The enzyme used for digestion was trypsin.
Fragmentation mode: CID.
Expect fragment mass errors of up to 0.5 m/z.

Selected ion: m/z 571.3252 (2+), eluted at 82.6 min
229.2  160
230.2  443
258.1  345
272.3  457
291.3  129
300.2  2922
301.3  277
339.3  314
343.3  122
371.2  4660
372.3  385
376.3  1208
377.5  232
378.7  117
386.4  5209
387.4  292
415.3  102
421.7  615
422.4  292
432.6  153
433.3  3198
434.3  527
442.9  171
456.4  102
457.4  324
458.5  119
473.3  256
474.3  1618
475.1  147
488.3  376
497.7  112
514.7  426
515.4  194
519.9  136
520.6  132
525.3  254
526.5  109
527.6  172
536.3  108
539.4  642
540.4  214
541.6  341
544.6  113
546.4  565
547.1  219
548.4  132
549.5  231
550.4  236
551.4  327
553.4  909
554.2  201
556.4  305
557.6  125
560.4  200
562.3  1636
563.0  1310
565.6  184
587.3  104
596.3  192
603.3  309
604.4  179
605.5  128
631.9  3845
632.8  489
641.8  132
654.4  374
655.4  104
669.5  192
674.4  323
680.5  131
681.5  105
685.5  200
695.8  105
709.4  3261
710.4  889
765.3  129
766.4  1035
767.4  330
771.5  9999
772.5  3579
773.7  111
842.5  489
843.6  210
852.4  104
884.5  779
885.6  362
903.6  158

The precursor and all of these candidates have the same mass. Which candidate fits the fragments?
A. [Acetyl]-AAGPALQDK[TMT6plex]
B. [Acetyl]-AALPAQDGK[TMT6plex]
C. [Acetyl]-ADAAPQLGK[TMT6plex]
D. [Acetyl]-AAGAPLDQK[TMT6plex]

Candidate C, [Acetyl]-ADAAPQLGK[TMT6plex].

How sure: 0.99
Fragment assignments:
* 376.3 = y(1)
* 433.3 = y(2)
* 546.4 = y(3)
* 674.4 = y(4)
* 771.5 = y(5)
* 386.4 = y(5)^2
* 842.5 = y(6)
* 300.2 = b(3)
* 371.2 = b(4)
* 709.4 = b(7)
* 766.4 = b(8)
* 562.3 = p-18^2
* 372.3 = b(4) 13C
* 377.5 = y(1) 13C
* 434.3 = y(2) 13C
* 710.4 = b(7) 13C
* 767.4 = b(8) 13C
* 772.5 = y(5) 13C
* 843.6 = y(6) 13C